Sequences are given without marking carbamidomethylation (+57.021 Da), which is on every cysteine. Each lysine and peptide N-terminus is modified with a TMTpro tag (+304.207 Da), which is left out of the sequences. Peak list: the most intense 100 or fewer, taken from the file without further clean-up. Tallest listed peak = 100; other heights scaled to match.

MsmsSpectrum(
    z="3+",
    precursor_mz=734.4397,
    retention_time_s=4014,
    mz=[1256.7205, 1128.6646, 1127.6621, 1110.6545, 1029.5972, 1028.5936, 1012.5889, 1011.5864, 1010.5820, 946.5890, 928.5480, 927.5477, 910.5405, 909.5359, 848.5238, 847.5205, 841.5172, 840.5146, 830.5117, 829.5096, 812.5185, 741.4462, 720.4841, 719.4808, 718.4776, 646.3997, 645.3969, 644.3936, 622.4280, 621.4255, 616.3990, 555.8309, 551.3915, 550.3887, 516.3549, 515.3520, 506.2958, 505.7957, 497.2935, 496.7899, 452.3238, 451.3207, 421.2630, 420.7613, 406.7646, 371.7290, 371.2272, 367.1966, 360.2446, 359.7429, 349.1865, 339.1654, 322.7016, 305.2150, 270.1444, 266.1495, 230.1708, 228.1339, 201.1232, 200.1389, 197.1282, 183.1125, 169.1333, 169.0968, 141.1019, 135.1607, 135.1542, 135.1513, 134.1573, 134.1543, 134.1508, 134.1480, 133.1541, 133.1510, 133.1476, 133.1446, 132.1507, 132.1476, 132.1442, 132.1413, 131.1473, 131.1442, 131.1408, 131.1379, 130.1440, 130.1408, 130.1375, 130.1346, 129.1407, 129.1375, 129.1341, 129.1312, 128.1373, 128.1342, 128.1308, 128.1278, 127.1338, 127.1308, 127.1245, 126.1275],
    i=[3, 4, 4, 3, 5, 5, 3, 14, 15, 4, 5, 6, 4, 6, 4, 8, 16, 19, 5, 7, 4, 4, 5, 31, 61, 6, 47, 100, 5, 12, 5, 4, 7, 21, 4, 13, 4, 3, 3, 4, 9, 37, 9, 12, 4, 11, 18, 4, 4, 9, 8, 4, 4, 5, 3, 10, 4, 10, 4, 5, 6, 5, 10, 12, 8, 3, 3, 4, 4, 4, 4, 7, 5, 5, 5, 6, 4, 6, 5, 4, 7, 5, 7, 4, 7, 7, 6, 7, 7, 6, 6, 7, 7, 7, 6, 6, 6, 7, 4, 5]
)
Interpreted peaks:
m/z 451.32: y1
m/z 550.39: y2
m/z 621.43: y3
m/z 718.48: y4
m/z 359.74: y4++
m/z 847.52: y5
m/z 946.59: y6
m/z 515.35: b2
m/z 644.39: b3
m/z 741.45: b4
m/z 840.51: b5
m/z 927.55: b6
m/z 1028.59: b7
m/z 1127.66: b8
m/z 829.51: y5-H2O
m/z 909.54: b6-H2O
m/z 1010.58: b7-H2O
m/z 616.40: a3
m/z 812.52: a5
m/z 141.10: PA-CO internal
m/z 169.10: PA internal
m/z 169.13: PV-CO internal
m/z 183.11: TV-H2O internal
m/z 197.13: PV internal
m/z 200.14: VQ-CO internal
m/z 201.12: TV internal
m/z 228.13: VQ internal
m/z 305.22: tag ion
m/z 126.13: reporter
m/z 127.12: reporter
m/z 127.13: reporter
m/z 127.13: reporter
m/z 128.13: reporter
m/z 128.13: reporter
m/z 128.13: reporter
m/z 128.14: reporter
m/z 129.13: reporter
m/z 129.13: reporter
m/z 129.14: reporter
m/z 129.14: reporter
m/z 130.13: reporter
m/z 130.14: reporter
m/z 130.14: reporter
m/z 130.14: reporter
m/z 131.14: reporter
m/z 131.14: reporter
m/z 131.14: reporter
m/z 131.15: reporter
m/z 132.14: reporter
m/z 132.14: reporter
m/z 132.15: reporter
m/z 132.15: reporter
m/z 133.14: reporter
m/z 133.15: reporter
m/z 133.15: reporter
m/z 133.15: reporter
m/z 134.15: reporter
m/z 134.15: reporter
m/z 134.15: reporter
m/z 134.16: reporter
m/z 135.15: reporter
m/z 135.15: reporter
m/z 135.16: reporter
m/z 360.24: y4++ isotope
m/z 452.32: y1 isotope
m/z 516.35: b2 isotope
m/z 551.39: y2 isotope
m/z 622.43: y3 isotope
m/z 645.40: b3 isotope
m/z 646.40: b3 2nd isotope
m/z 719.48: y4 isotope
m/z 720.48: y4 2nd isotope
m/z 830.51: y5-H2O isotope
m/z 841.52: b5 isotope
m/z 848.52: y5 isotope
m/z 910.54: b6-H2O isotope
m/z 928.55: b6 isotope
m/z 1011.59: b7-H2O isotope
m/z 1012.59: b7-H2O 2nd isotope
m/z 1029.60: b7 isotope
m/z 1128.66: b8 isotope
Proposed sequence: PLEPVSTVQVEPAVK
Estimated confidence: confident, 99%
Modified residues: only the fixed ones
Precursor mass error: +0.4 ppm
Explained intensity: 87%
Cleavages seen: 13 of 14
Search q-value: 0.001
Protein match: Protein PRRC2C (PRRC2C, Q9Y520)
Residues: 1106-1120
Order not fixed by the main ion series: P1-L2

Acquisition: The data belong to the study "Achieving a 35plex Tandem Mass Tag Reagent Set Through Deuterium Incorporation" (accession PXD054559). Sampled organism(s): Homo sapiens. The study extends TMTpro isobaric tagging to a 35-plex set by adding deuterium-containing reporter variants, normalising non-deuterated and deuterated channels as separate sub-plexes joined by a bridge channel. The approach was applied to compare protein expression between human cell lines and to a cysteine chemoproteomics experiment for compounds binding Pin1 cysteine-113. Experimental condition: material: cells. Proteins were digested with trypsin. Precursors were fragmented using HCD.